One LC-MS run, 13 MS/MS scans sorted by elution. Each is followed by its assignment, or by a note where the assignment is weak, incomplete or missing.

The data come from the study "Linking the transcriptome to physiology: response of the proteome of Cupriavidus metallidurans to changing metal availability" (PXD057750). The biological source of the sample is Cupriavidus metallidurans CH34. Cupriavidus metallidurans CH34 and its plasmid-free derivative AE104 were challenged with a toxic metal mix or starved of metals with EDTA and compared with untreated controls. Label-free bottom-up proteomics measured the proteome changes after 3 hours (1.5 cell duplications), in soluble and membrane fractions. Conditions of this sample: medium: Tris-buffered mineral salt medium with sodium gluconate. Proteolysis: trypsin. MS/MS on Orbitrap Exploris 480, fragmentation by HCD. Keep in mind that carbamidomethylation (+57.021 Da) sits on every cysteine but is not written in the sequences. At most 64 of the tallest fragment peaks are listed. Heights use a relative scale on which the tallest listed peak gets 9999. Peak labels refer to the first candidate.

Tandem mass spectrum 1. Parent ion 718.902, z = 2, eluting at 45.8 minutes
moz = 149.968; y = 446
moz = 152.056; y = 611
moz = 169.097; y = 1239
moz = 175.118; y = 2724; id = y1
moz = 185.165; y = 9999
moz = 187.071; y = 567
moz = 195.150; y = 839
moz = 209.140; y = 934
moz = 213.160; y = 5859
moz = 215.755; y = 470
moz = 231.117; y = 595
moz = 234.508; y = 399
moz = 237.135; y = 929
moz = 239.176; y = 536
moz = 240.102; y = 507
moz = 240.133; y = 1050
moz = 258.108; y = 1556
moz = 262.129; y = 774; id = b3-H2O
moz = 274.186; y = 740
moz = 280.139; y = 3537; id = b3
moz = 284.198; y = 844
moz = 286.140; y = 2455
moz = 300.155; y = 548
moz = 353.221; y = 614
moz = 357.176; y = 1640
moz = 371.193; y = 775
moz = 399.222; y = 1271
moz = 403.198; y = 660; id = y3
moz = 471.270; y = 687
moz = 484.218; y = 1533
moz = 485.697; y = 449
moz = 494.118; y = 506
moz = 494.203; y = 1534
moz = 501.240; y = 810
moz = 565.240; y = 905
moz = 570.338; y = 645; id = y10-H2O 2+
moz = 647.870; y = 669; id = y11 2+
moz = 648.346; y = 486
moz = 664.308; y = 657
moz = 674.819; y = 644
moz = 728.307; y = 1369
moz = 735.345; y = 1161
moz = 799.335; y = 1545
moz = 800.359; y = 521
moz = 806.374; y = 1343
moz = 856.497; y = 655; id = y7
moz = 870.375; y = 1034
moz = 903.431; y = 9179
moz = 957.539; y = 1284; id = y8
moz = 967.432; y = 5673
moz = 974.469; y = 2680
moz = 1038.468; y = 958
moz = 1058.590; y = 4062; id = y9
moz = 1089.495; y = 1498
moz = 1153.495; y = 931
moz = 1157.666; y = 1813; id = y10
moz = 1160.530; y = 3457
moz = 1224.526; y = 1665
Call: AAHVTTLQIVNNR (confidence 99%)

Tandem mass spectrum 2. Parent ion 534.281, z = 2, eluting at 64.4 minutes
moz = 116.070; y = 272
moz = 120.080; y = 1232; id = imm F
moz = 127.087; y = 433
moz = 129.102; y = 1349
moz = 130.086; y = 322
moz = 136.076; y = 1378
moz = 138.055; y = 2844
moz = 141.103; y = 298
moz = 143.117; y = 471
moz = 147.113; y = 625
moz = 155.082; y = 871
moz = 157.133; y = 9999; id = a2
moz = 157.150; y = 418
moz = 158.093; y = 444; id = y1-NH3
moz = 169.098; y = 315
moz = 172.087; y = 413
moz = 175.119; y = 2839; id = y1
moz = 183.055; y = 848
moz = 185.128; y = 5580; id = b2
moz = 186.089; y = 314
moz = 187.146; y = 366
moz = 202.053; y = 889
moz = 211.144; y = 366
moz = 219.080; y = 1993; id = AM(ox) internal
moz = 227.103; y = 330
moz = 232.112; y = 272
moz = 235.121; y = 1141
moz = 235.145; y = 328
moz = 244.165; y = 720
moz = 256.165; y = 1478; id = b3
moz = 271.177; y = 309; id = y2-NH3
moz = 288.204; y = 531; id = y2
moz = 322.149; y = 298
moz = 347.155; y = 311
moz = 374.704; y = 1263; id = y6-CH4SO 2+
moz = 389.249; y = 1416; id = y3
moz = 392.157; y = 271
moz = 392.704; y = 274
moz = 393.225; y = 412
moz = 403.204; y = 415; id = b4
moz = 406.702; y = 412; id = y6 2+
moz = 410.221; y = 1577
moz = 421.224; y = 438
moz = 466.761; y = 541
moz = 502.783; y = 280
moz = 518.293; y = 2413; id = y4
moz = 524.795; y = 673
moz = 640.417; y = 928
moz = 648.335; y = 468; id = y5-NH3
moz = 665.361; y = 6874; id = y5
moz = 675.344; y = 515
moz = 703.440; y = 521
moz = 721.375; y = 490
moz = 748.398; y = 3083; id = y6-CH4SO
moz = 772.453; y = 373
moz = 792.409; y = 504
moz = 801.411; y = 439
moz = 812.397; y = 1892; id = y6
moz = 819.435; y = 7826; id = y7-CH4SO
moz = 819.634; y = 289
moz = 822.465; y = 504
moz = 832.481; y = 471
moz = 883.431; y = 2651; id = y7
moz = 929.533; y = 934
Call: ALAM(ox)FETIR (confidence 99%)

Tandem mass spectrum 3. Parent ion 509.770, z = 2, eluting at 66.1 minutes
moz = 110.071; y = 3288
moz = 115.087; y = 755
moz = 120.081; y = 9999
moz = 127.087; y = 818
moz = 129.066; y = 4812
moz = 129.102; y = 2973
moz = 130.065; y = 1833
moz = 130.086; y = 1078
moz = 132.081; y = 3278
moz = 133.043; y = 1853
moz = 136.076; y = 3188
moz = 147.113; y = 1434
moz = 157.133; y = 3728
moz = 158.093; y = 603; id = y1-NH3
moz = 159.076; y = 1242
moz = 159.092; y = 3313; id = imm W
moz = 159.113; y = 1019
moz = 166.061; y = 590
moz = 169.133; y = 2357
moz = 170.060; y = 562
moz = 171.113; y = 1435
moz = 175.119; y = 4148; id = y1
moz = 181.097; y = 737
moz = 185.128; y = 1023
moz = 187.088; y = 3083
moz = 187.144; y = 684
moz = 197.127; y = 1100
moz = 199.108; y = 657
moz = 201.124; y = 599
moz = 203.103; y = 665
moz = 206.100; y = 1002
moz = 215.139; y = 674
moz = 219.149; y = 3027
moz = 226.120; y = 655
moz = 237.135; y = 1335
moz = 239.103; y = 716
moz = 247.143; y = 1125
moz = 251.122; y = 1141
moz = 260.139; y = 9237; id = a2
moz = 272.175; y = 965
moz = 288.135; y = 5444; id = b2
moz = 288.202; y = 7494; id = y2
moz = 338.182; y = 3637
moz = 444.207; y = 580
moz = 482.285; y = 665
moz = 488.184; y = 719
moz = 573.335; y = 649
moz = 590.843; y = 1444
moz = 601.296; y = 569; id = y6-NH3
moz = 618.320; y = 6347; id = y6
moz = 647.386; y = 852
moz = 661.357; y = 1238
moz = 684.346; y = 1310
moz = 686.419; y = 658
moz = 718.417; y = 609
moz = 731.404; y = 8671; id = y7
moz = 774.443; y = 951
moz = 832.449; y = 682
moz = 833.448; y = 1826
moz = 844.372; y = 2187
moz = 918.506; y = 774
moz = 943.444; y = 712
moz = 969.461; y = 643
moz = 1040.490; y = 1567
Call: TWLGTGDLR (confidence 99%)

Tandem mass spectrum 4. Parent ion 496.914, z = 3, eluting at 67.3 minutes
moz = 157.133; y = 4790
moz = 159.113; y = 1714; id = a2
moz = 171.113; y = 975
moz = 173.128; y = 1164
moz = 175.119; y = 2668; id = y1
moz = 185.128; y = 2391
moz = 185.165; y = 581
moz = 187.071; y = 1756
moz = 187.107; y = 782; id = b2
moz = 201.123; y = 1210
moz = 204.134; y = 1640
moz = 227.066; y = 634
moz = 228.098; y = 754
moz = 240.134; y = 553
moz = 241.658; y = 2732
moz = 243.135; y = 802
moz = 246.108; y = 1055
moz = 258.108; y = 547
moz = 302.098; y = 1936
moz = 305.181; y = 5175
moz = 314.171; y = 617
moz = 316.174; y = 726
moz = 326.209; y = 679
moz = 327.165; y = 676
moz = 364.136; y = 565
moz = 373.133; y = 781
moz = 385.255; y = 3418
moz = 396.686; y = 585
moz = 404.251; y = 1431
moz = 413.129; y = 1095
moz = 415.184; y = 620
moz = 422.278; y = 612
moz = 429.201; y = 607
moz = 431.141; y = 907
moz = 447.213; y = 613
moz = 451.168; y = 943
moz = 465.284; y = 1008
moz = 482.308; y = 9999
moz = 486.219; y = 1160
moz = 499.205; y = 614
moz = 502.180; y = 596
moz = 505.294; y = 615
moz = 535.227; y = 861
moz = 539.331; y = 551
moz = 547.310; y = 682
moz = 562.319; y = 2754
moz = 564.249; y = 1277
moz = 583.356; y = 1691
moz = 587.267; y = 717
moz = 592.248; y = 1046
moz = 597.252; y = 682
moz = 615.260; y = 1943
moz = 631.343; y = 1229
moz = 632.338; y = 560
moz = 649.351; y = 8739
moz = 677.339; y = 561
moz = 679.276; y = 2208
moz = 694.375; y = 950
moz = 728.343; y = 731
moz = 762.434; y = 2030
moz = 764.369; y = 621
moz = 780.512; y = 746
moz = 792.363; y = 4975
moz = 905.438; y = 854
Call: SVM(ox)LQSIDTHWR (confidence 40%)
Another precursor seems to contribute: ALEDGEIISGTVTGK, charge 3, m/z 497.26; its peaks: b2 at 185.13, y2 at 204.13, y3 at 305.18, b3 at 314.17, y4 at 404.25, b4 at 429.20, b5 at 486.22, y5 at 505.29, y6 at 562.32, b6 at 615.26, y7 at 649.35, b7 at 728.34, y8 at 762.43

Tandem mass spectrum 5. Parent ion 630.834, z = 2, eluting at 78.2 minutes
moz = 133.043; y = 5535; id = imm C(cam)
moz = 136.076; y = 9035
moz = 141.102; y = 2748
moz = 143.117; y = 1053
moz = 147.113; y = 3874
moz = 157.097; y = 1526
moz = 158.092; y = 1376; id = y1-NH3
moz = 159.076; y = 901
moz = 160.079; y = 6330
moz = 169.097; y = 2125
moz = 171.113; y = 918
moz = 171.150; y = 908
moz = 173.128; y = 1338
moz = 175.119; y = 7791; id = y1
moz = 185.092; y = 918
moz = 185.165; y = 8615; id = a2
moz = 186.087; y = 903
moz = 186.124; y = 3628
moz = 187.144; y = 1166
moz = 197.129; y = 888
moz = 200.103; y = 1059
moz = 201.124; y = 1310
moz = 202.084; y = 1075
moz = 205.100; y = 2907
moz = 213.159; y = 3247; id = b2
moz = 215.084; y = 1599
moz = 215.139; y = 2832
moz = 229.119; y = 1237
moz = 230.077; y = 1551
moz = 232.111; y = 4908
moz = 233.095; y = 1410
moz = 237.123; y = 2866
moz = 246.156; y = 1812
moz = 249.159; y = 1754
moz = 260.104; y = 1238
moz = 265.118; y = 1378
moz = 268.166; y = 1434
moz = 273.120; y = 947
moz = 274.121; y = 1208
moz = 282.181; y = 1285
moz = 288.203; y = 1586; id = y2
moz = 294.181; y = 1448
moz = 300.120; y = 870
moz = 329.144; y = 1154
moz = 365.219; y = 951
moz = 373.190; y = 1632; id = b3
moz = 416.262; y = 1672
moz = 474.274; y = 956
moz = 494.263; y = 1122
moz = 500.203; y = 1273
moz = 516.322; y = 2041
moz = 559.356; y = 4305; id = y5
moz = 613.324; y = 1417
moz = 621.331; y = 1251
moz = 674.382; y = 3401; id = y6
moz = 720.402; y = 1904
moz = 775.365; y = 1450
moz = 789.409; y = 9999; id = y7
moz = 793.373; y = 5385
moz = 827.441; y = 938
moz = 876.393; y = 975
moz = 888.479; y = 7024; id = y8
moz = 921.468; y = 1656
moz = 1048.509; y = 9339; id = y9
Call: VLCVDDSALIR (confidence 99%)

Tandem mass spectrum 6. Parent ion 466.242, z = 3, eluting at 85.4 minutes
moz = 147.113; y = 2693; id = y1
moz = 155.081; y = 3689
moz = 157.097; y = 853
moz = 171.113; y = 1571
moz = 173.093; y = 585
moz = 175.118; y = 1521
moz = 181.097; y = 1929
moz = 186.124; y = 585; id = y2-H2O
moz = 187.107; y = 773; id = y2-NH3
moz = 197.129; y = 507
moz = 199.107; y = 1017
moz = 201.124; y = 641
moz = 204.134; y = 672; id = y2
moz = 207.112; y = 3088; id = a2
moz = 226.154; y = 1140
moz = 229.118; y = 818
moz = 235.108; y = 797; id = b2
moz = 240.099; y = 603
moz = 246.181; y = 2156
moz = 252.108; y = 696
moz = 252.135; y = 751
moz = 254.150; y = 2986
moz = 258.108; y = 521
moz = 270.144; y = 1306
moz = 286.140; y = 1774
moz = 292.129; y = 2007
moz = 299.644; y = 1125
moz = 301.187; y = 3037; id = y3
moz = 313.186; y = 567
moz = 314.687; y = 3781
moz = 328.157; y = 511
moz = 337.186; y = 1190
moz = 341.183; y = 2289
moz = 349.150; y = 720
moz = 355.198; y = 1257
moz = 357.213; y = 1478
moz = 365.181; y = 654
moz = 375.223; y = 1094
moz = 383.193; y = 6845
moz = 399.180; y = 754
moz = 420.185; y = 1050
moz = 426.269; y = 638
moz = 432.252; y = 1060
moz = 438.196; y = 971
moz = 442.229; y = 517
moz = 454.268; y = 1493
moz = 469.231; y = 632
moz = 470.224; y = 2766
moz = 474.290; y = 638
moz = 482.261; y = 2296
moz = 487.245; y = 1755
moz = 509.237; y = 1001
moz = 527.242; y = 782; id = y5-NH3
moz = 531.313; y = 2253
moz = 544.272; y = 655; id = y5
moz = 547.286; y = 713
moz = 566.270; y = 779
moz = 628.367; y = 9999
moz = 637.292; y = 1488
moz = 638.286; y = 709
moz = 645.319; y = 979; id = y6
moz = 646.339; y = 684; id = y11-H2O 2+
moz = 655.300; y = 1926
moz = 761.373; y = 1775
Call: SFYQILTNEPGK (confidence 90%)

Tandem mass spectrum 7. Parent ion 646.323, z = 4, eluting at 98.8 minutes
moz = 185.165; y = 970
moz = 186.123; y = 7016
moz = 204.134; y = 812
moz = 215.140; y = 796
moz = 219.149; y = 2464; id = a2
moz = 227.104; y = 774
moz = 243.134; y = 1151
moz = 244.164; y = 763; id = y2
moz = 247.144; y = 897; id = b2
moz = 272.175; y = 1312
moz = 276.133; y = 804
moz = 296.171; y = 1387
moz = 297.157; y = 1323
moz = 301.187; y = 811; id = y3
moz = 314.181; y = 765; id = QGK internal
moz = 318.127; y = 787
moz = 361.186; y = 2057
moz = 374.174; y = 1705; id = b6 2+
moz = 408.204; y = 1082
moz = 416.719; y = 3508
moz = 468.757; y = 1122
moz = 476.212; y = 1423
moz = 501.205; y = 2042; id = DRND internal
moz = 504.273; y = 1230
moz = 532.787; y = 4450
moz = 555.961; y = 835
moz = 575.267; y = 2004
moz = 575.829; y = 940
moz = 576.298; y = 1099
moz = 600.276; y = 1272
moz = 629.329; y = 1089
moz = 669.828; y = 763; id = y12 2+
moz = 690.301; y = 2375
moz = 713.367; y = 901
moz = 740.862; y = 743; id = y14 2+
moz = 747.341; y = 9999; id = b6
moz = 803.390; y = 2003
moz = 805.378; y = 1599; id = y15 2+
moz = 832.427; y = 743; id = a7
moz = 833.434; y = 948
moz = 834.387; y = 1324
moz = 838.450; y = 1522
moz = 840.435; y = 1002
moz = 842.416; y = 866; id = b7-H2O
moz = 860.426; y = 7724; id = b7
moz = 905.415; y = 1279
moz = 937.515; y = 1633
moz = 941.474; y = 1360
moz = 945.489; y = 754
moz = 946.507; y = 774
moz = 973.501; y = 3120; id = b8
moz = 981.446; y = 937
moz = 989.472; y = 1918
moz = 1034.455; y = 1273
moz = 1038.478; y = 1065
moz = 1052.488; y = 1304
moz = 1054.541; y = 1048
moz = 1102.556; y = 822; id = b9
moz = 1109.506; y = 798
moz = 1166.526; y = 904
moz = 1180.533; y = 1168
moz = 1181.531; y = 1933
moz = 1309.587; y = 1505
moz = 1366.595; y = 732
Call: FVDRNDLLEAAGDREFSAFQGKP (confidence 90%)

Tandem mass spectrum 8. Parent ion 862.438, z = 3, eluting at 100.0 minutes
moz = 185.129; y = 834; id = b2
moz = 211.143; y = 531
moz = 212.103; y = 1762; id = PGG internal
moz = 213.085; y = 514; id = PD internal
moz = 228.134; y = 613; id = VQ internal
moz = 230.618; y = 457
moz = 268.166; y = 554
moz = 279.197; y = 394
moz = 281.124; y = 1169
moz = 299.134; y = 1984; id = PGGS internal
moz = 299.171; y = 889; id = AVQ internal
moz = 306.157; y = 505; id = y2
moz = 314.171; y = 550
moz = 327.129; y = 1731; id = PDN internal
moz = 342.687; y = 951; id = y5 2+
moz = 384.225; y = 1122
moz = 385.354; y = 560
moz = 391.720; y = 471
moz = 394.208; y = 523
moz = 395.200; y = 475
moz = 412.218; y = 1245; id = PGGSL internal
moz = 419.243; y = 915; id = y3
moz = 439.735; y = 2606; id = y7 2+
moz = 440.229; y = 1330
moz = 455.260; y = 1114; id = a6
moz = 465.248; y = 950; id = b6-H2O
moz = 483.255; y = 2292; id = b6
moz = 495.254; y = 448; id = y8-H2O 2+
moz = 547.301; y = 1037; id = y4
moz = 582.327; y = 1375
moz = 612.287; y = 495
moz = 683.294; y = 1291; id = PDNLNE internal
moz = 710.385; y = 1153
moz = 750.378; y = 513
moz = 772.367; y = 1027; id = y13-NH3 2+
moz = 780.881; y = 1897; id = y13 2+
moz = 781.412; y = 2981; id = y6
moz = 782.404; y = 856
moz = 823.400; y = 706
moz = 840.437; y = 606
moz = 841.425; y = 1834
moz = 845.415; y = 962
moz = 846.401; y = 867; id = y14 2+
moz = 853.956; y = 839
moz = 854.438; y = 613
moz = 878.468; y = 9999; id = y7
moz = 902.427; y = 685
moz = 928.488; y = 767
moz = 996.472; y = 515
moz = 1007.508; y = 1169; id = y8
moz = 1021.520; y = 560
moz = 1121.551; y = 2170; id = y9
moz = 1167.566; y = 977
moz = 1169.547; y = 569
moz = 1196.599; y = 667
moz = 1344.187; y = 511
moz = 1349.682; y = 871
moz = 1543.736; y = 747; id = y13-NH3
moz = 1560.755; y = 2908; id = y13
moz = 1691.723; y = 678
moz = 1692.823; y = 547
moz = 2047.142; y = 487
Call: LAPGGSLAVQMPDNLNEPPHQLMR (confidence 99%)

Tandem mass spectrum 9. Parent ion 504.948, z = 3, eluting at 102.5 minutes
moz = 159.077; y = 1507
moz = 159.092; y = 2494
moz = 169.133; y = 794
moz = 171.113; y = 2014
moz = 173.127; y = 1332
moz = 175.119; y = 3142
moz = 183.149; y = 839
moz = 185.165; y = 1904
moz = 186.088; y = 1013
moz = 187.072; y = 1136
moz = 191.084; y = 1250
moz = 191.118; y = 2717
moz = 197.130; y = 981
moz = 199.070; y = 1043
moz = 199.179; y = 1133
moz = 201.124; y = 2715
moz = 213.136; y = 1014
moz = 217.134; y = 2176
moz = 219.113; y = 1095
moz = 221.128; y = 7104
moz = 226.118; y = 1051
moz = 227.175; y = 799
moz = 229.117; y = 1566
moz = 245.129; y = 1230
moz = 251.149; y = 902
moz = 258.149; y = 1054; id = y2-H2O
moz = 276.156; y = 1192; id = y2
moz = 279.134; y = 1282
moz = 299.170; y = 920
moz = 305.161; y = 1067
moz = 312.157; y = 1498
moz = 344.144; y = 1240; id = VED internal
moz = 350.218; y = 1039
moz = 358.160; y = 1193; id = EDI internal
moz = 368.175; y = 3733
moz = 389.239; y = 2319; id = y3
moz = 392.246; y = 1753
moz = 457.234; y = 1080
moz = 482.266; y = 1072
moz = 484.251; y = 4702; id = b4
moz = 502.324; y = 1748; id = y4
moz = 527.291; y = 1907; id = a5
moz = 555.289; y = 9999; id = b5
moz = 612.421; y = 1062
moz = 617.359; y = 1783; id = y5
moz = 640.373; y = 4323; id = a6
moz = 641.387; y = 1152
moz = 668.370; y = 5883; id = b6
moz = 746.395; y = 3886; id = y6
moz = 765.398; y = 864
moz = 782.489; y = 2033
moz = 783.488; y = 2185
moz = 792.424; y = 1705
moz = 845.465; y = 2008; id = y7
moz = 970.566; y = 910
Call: RTPEALVEDILEK (confidence 99%)

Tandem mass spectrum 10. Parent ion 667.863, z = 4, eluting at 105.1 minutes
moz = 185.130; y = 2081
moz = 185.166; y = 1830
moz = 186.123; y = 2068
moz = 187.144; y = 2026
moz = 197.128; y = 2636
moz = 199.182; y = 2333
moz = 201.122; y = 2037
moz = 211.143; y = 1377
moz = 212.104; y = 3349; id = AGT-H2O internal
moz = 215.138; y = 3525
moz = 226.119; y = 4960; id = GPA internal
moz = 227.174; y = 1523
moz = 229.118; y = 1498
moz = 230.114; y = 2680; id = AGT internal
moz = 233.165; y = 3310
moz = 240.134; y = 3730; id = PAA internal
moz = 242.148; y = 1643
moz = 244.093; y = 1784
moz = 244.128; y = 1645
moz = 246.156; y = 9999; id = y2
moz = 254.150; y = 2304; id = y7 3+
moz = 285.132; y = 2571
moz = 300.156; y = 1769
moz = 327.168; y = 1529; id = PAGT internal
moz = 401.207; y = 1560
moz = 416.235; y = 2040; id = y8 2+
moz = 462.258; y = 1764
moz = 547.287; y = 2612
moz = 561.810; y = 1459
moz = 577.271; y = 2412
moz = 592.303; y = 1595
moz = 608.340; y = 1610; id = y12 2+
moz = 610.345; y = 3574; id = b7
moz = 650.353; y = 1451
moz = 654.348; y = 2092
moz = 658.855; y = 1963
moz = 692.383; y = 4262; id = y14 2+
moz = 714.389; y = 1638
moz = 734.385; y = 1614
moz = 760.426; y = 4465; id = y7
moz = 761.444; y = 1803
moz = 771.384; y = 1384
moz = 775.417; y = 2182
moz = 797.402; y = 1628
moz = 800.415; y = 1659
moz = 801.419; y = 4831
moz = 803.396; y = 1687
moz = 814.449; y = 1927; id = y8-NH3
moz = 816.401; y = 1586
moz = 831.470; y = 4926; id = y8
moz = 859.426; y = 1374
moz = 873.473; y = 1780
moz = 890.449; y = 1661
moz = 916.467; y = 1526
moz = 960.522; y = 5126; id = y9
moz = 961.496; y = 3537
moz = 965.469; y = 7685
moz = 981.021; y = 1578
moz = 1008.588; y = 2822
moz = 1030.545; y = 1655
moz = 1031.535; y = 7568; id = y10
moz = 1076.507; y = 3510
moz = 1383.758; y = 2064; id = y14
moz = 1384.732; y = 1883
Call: LGPAGTLVAFDKDPAAIAEAGTIKDAR (confidence 90%)

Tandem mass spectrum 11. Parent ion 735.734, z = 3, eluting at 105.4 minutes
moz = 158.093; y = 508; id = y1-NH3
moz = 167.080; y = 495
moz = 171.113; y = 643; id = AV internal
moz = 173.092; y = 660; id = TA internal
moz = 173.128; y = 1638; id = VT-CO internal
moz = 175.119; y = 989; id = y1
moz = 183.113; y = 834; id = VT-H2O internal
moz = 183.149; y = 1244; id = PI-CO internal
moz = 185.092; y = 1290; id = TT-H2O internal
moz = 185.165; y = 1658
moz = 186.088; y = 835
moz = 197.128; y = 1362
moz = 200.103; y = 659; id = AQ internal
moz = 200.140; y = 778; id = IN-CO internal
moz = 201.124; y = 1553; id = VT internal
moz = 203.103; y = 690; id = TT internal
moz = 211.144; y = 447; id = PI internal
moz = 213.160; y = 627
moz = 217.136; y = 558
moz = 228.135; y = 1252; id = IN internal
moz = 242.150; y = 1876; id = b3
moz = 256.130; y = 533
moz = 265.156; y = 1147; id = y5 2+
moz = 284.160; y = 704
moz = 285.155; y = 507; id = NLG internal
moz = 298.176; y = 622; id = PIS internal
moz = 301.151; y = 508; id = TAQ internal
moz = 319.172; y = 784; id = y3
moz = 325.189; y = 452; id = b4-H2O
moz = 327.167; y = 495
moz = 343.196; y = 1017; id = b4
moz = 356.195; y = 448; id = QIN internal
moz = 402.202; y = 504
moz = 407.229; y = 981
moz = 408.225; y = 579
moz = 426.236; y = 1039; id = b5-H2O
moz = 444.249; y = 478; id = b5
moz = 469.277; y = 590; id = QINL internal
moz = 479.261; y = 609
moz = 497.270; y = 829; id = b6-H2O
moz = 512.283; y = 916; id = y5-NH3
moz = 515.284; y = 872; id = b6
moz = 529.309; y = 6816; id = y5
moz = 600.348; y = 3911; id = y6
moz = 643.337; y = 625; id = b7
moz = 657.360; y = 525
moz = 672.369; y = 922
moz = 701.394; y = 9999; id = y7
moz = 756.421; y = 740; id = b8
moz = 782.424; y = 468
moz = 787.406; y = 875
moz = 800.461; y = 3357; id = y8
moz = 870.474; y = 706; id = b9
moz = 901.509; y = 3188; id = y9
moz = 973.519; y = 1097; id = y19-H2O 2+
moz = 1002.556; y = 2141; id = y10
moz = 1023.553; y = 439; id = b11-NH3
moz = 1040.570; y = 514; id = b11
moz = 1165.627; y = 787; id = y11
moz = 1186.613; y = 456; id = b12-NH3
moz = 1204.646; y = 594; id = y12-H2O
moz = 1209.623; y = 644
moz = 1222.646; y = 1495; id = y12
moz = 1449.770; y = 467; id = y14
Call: AAVTTAQINLGYTTVTAPISGR (confidence 99%)

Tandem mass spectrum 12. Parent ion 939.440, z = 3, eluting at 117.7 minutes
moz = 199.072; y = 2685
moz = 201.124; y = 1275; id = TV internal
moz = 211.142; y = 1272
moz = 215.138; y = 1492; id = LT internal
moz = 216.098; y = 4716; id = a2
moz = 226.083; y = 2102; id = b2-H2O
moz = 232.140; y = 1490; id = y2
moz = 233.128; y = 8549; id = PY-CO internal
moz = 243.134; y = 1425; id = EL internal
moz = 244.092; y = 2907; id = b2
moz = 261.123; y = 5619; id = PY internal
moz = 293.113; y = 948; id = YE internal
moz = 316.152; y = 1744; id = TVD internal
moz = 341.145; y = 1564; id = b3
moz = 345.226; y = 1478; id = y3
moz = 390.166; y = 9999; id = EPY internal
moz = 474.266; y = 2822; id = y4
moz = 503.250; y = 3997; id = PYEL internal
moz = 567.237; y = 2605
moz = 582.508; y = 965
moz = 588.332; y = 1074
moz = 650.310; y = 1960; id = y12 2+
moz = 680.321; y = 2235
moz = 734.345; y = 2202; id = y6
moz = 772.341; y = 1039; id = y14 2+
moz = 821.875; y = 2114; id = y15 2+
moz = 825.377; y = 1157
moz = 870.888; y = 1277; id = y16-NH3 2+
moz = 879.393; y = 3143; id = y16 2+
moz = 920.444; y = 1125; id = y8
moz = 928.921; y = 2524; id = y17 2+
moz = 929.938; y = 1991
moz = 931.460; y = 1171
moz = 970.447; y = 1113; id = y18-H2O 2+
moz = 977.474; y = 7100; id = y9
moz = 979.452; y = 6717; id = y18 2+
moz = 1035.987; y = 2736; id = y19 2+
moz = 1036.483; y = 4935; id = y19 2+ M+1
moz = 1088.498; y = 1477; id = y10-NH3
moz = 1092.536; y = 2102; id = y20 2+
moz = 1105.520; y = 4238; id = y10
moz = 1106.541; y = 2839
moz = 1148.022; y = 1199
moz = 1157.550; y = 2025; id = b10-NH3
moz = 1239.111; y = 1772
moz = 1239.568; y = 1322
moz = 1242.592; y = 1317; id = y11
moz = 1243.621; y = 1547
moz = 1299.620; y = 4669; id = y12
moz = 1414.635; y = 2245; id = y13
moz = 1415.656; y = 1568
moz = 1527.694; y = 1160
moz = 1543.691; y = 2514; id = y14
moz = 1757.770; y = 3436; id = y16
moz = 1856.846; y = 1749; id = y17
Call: NEPYELLTVDVEDGHQGSVMEELGR (confidence 99%)

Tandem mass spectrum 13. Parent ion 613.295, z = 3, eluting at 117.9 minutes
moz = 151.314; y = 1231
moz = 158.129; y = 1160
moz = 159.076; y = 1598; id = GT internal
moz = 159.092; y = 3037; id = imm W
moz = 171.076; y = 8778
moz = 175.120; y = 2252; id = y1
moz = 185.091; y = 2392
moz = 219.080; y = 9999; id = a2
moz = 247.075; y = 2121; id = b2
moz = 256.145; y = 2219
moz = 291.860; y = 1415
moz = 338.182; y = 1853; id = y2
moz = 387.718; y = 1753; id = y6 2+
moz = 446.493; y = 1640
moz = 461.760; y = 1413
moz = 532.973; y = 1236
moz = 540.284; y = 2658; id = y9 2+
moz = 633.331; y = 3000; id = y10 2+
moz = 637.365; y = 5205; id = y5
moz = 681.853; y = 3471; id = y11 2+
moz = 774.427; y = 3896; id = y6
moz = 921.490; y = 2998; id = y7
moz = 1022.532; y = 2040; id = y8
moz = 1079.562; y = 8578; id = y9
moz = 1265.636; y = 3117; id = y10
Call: DMQTPWGTFHSVLYR (confidence 99%)